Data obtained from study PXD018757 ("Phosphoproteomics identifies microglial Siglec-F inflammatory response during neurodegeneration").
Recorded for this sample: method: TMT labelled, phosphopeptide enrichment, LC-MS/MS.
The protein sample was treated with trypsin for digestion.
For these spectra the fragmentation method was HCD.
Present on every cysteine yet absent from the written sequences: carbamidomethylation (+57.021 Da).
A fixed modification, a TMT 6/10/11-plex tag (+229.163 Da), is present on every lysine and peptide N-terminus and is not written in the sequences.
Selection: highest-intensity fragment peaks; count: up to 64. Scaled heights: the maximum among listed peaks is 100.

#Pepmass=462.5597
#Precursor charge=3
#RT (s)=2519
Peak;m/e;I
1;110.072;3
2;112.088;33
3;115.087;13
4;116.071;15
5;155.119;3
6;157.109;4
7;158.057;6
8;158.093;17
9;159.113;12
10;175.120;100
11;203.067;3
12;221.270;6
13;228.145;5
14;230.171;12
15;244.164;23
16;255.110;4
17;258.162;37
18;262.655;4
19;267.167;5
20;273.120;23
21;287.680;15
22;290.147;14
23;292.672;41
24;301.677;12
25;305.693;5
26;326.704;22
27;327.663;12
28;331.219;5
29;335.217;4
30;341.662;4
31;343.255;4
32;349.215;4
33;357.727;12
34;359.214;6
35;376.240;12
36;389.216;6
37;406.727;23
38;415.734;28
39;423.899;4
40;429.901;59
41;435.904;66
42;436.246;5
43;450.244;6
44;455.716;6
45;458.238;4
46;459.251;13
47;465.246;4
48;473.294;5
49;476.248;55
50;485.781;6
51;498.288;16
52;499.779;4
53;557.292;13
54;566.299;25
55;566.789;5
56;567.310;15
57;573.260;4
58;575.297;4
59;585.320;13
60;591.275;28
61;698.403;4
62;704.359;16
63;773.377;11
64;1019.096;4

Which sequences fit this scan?
ERS(+79.97)LDSVDR, probability 0.99

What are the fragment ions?
112.088: imm. R-NH3 | 157.109: y1-H2O | 158.093: y1-NH3 | 175.120: y1 | 203.067: DS internal | 230.171: cleaved tag | 258.162: b2(2+) | 273.120: y2-NH3 | 290.147: y2 | 292.672: b3-H3PO4(2+) | 331.219: a1 | 341.662: b3(2+) | 349.215: b4-H3PO4(2+) | 359.214: b1 | 389.216: y3 | 406.727: b5-H3PO4(2+) | 429.901: p-H3PO4(3+) | 450.244: b6-H3PO4(2+) | 455.716: b5(2+) | 458.238: y4-H2O | 465.246: y8-H3PO4(2+) | 476.248: y4 | 498.288: b2-NH3 | 499.779: b7-H3PO4(2+) | 557.292: b8-H3PO4(2+) | 573.260: y5-H2O | 591.275: y5 | 704.359: y6 | 773.377: y7-H3PO4

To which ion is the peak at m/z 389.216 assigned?
m/z 389.216 = y3; the last 3 residues (VDR), charge 1+.